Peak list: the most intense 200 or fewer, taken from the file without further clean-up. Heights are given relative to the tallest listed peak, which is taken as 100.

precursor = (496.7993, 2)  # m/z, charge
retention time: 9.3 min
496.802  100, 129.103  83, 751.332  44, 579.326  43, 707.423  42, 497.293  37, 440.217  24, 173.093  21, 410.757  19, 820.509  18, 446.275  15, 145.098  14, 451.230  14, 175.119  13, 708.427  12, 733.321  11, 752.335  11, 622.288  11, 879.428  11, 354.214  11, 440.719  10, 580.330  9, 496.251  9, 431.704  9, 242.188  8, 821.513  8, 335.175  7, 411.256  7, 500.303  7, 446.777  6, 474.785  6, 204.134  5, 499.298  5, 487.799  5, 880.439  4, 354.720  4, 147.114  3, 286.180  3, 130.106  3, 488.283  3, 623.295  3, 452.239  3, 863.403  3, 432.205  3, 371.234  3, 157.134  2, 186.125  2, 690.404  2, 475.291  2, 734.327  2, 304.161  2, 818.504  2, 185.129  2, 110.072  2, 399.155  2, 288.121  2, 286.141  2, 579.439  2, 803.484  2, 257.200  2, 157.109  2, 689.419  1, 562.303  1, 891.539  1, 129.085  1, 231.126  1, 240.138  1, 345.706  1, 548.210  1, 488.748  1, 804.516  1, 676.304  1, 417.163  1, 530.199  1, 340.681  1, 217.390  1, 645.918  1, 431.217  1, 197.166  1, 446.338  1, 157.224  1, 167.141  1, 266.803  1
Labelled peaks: 175.119 is y1 +R | 304.161 is y2 +E | 451.230 is y3 +F | 579.326 is y4 +K | 707.423 is y5 +K | 354.214 is y5^2 | 820.509 is y6 +I | 410.757 is y6^2 | 891.539 is y7 +A | 446.275 is y7^2 | 173.093 is b2 +TA | 286.180 is b3 +I | 157.109 is y1-18 | 562.303 is y4-17 | 803.484 is y6-17 | 145.098 is a2 | 487.799 is precursor-18^2 | 488.283 is precursor-17^2 | 496.802 is precursor^2 | 157.134 is int AI-28 | 185.129 is int AI | 242.188 is int IK | 257.200 is int KK | 411.256 is y6^2 M+1 | 446.777 is y7^2 M+1 | 580.330 is y4 M+1 | 708.427 is y5 M+1 | 821.513 is y6 M+1
Interpretation: TAIKKFER
P(correct): 99%
Other contenders: -
Formula: C45H77N13O12 | Calculated monoisotopic mass: 991.5815 Da | Precursor mass error: +2.6 ppm | Share of listed intensity explained: 51% | Bonds covered: 7 of 7 | From protein: Small ribosomal subunit protein bS20 (rpsT, A0A1M6AC17) | Position in protein: 30-37 | Observed mass: 991.584 Da | Order not shown by the fragments: none

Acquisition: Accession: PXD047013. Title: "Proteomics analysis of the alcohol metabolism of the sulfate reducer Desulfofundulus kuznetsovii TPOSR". In terms of species, the sample is from Desulfofundulus sp. TPOSR. The sample: strain: TPOSR (DSM 110707); genome: GCF_011393055.1; material: cells; treatment: lactate (20 mM) as electron donor; time: mid-exponential phase. The protease used was trypsin. Which instrument and fragmentation? Orbitrap Exploris 480 and HCD.